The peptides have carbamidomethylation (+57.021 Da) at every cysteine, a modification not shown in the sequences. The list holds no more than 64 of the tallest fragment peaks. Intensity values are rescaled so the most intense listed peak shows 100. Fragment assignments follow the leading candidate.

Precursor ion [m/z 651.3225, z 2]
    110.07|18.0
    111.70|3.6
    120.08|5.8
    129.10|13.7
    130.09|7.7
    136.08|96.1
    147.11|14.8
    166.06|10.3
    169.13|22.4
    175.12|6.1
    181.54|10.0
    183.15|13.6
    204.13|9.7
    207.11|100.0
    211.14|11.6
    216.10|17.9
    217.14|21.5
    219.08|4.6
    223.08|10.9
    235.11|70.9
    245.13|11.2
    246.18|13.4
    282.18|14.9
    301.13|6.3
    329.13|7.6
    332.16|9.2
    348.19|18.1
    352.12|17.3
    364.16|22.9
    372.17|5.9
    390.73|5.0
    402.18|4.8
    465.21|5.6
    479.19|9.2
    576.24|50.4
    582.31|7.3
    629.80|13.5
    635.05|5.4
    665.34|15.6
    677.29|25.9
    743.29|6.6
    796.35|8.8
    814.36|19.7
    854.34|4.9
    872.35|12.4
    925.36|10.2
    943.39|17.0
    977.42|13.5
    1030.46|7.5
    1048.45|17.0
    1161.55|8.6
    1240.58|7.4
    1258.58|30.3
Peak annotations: 136.08 is Y immonium, 110.07 is H immonium, 352.12 is b3, 943.39 is b8, 147.11 is y1, 129.10 is y1-18, 246.18 is y2, 872.35 is b7, 223.08 is b2, 166.06 is b1, 925.36 is b8-18, 130.09 is y1-17, 743.29 is b6, 465.21 is b4, 854.34 is b7-18
Proposed peptide: [+27.9949]-HGEIDYEAIVK
Est. probability: 0.85
Formula: C58H88N14O20
Theoretical neutral mass: 1300.6299 Da
Error: +0.4 ppm
Matched intensity: 29%
Protein match: 26S proteasome regulatory subunit 10B (Psmc6, P62334)
Species: Mus musculus
Observed mass: 1300.630 Da
Order not shown by the fragments: D5-Y6

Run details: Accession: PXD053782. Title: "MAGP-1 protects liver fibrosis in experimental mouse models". The biological source of the sample is Mus musculus. Experimental condition: material: liver extracellular matrix scaffold; genotype: wild type (Mfap2+/+ littermate); treatment: carbon tetrachloride (CCl4) injection; time: 8 weeks of CCl4; extract: decellularized insoluble matrix, in-solution digest. The proteins had been digested by trypsin. Tandem mass spectra were obtained on LTQ Orbitrap Elite by means of HCD fragmentation.